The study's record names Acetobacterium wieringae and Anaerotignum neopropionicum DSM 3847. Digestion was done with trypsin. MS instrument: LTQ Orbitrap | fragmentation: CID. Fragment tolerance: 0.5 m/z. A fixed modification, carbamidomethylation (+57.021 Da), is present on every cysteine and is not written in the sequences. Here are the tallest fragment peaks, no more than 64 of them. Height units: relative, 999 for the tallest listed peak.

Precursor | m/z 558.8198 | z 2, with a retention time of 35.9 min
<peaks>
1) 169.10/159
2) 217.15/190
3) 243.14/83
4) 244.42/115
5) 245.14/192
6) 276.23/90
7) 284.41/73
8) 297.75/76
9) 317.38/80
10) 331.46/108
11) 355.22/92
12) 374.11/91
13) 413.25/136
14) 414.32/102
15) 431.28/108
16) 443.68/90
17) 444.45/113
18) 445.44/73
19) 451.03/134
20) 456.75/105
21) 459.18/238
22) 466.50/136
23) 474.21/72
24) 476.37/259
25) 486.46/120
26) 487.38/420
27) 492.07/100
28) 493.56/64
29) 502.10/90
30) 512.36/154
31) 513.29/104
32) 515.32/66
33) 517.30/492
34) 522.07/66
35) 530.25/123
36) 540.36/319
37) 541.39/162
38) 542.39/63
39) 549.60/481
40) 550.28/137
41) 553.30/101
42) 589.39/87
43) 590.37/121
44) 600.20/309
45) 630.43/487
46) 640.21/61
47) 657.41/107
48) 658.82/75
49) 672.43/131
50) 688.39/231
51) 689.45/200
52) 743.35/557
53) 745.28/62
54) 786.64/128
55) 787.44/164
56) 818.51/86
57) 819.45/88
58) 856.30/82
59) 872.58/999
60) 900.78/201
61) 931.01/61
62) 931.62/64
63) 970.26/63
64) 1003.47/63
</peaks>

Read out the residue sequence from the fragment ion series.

For precursor m/z 558.8198 and charge 2+: neutral mass 1115.625 Da.

Reading from the C-terminal end, the y series starts at water plus a proton (19.018):
y(n) 331.46: +312.44 = possibly R + R
y(n) 517.30: +185.84 = tentatively W, or A + D, or E + G, or S + V, order unknown
y(n) 630.43: +113.13 = L/I
y(n) 743.35: +112.92 = L/I
y(n) 872.58: +129.23 = E
y(n) 1003.47: +130.89 = M
Between the last y ion and the whole peptide (MH+): 113.16 = L/I

The b-ion series, read from the N-terminus, with a start of 1.007 (one proton):
b2 245.14: +244.13 = tentatively D + E, or F + P, or L/I + M, or M(+15.99) + P, order unknown
b3 374.11: +128.97 = E
b4 487.38: +113.27 = L/I
b5 600.20: +112.82 = L/I
b6 657.41: +57.21 = G

Between the cleavages of b 657.41 and y 331.46, by the precursor mass: 128.77 = E

Combined: LMELLGE<gap 312.44>. These steps give only the mass of each gap. L = Leu or Ile.

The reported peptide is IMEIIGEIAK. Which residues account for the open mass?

312.44: IAK, 312.216 by calculation
Whole peptide: calculated 1115.626 Da, measured 1115.625.

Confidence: secure
What each peak is: 872.58 [y8]; 743.35 [y7]; 517.30 [y5]; 630.43 [y6]; 549.60 [p-H2O++]; 487.38 [b4]; 600.20 [b5]; 459.18 [a4]; 245.14 [b2]; 217.15 [a2]; 331.46 [y3]; 657.41 [b6]; 374.11 [b3]; 1003.47 [y9]